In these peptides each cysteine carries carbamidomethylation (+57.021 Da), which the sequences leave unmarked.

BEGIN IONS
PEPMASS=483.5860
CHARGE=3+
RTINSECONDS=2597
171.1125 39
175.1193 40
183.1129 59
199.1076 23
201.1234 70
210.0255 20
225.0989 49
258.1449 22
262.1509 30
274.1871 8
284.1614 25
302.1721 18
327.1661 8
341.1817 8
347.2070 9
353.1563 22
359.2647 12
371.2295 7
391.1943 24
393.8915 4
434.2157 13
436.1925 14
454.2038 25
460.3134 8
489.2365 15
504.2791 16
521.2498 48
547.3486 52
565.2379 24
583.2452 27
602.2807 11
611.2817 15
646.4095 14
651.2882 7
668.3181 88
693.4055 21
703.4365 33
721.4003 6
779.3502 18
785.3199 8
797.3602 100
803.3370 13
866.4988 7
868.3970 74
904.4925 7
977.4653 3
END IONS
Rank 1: SHQTEYGVSTLVK
Chance of being right: 0.99
PTMs: none
Elemental formula: C63H101N17O22
Calculated mass: 1447.7307 Da
Precursor mass error: +3.8 ppm
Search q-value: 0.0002
From protein: Apolipoprotein B-100 (LOC106571178, A0A1S3M854)
Species: Salmo salar
Neutral mass: 1447.736 Da
Peak assignments:
225.0989	b2
284.1614	internal STL-H2O
302.1721	internal STL
353.1563	b3
359.2647	y3
436.1925	b4-H2O
454.2038	b4
460.3134	y4
547.3486	y5
565.2379	b5-H2O
583.2452	b5
602.2807	b11^2
646.4095	y6
703.4365	y7
785.3199	b7-H2O
803.3370	b7
866.4988	y8

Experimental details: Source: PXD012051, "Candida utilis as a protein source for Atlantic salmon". The material is from Salmo salar. Experimental condition: material: blood plasma. The proteins were cleaved with trypsin. Spectrometer: Q Exactive.